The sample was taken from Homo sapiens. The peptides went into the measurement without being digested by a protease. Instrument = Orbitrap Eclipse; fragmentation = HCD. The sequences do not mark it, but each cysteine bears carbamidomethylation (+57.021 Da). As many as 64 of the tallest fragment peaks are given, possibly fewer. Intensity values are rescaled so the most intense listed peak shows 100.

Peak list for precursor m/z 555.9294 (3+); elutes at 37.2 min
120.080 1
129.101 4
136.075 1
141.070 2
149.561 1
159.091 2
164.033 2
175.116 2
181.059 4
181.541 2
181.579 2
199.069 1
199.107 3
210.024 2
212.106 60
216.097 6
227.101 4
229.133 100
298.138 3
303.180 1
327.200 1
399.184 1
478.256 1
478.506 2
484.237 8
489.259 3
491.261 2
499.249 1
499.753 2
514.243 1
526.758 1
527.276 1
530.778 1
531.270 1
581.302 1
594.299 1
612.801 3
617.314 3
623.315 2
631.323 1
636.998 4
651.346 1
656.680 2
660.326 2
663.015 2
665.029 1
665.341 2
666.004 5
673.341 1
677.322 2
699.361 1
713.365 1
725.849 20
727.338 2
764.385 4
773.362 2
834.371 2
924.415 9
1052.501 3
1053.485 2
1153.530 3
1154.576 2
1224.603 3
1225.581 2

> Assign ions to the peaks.
175.116: y1 +R; 303.180: y2 +Q; 489.259: y3 +W; 617.314: y4 +Q; 764.385: y5 +F; 924.415: y6 +C; 1052.501: y7 +K; 526.758: y7²⁺; 1224.603: y9 +AT; 612.801: y9²⁺; 677.322: y10²⁺ +E; 725.849: y11²⁺ +P; 484.237: y11³⁺; 216.097: b2 +SQ; 199.069: b2-NH3; 120.080: imm F; 159.091: imm W

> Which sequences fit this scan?
SQPEATKCFQWQR
How sure: 0.99